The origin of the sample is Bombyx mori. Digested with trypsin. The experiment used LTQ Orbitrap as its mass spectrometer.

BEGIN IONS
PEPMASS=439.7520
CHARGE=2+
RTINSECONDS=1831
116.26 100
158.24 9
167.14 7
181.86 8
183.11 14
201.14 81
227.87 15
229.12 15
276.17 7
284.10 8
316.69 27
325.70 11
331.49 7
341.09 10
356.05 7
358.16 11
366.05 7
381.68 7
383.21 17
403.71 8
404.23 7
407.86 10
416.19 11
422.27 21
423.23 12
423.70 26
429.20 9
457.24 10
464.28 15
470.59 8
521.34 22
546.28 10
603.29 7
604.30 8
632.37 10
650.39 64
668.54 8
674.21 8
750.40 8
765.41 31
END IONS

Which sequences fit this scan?
LDEVFKK
Confidence: highly likely, 95%

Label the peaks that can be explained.
650.39 (y5+); 765.41 (y6+); 316.69 (y5-H2O++); 521.34 (y4+); 422.27 (y3+); 383.21 (y6++); 229.12 (b2+); 358.16 (b3+); 325.70 (y5++); 632.37 (y5-H2O+); 604.30 (b5+)